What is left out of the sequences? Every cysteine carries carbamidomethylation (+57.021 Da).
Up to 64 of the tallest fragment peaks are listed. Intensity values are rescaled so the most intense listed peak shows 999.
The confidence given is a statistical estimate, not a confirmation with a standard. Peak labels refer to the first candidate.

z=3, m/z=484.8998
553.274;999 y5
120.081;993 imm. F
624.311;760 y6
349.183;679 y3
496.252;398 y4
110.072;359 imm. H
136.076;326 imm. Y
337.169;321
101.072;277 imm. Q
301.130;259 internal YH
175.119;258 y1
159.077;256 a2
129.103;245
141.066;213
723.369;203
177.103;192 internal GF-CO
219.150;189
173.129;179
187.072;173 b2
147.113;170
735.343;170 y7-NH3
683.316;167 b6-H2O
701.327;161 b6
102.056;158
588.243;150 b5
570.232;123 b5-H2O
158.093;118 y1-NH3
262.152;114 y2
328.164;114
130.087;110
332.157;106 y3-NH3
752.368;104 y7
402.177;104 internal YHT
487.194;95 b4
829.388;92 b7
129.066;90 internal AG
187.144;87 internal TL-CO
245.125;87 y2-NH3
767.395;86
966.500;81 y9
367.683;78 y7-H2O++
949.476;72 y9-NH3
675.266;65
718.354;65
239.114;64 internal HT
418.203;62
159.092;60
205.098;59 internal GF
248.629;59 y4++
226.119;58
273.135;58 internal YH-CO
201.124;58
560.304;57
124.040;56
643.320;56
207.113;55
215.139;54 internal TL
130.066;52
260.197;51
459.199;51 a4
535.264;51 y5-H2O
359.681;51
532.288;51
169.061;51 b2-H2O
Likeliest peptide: GQ[+0.9840]YHTLQAGFSSR, probability 99%
Mods: deamidation on Q2
Elemental formula: C63H93N19O21
Precursor error: -1.2 ppm
Protein match: Plakophilin-3 (PKP3, Q9Y446)
Location: 82-94
Protein's organism: Homo sapiens
Order taken from the database: G1-Q2, Y3-H4

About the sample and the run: Sample source (organism): Homo sapiens. Conditions of this sample: material: saliva; clinical group: healthy; fraction: 1. Peptides were generated by digestion with trypsin. Fragmentation by HCD.